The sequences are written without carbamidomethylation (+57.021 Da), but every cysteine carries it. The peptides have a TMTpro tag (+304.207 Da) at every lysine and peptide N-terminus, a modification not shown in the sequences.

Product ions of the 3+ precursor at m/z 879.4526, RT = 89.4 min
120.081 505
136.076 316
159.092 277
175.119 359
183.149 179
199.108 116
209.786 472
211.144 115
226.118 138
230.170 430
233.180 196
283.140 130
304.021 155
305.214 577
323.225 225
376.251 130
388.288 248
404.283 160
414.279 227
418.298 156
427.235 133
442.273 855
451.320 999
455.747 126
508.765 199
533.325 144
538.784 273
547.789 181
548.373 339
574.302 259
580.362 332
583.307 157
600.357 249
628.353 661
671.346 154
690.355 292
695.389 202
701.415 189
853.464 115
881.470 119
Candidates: {"HWPQGPSAVDAAFSWDEK": "99%"}
PTMs: only the fixed ones
Molecular formula: C109[13C]14H176N26[15N]4O34
Backbone bonds with an ion: 11 of 17
Source protein: Hemopexin (Hpx, P20059)
Organism: Rattus norvegicus
Neutral mass: 2635.336 Da
Fragment annotation: 120.081 is imm. F, 159.092 is imm. W, 226.118 is int PQ, 283.140 is int PQG, 305.214 is cleaved tag, 414.279 is a1, 427.235 is b4++, 442.273 is b1, 451.320 is y1, 455.747 is b5++, 538.784 is b7-H2O++, 547.789 is b7++, 574.302 is b8-H2O++, 580.362 is y2, 583.307 is b8++, 600.357 is a2, 628.353 is b2, 690.355 is b10++, 695.389 is y3, 853.464 is b4, 881.470 is y4

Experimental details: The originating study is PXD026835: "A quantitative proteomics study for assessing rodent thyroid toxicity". Origin (species): Rattus norvegicus. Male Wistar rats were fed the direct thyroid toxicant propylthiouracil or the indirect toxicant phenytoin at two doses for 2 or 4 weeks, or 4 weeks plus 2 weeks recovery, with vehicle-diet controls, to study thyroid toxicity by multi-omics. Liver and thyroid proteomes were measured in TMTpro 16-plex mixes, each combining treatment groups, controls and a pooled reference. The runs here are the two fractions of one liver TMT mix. Recorded for this sample: strain: Wistar (RjHan:WI), male; material: liver; fraction: 2. Protease for the digest: trypsin. MS2 spectra: HCD, acquired on Q Exactive HF.